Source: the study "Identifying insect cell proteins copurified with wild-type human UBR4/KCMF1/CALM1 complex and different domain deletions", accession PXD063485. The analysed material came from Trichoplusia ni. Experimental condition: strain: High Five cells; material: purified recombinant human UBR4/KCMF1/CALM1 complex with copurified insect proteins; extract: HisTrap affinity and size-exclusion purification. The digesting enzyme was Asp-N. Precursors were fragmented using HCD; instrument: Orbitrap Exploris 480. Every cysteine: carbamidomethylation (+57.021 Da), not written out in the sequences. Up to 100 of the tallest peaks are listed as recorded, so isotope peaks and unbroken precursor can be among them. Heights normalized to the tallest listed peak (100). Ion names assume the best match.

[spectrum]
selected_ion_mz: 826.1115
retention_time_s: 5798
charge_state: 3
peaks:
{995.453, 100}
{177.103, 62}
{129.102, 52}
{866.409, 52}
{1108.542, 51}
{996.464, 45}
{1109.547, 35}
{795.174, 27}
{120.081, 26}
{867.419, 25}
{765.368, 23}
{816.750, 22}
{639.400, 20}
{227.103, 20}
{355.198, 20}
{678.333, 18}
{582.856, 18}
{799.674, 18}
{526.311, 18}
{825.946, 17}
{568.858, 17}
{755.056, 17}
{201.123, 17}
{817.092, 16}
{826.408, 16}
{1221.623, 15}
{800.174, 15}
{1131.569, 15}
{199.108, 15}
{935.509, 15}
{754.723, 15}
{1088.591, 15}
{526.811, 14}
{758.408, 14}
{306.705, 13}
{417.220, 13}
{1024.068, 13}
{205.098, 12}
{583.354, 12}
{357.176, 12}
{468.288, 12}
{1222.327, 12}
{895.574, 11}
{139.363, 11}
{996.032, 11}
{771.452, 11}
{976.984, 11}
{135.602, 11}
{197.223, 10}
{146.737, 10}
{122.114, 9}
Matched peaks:
- 120.08: imm F
- 177.10: a2
- 199.11: int. PE-CO
- 205.10: b2
- 227.10: int. PE
- 355.20: int. PEK
- 357.18: int. LNE
- 417.22: y3
- 678.33: y5
- 765.37: y6
- 771.45: b7
- 866.41: y7
- 867.42: y7+i
- 995.45: y8
- 996.46: y8+i
- 1108.54: y9
- 1109.55: y9+i
- 1221.62: y10
Interpretation: GFPEKIVKLNELLETSNFQNR
P(correct): 90%
Competing matches: none close
Modified residues: none; Chemical formula: C111H178N30O34; Monoisotopic mass: 2475.3122 Da; Precursor mass error: +0.2 ppm; Intensity explained: 52%; Bonds covered: 9 of 20; Protein: Proteasome activator complex subunit 3 isoform X1 (LOC113498463, A0A7E5W0X8); Measured neutral mass: 2475.313 Da; Cleavage: one end was not made by the enzyme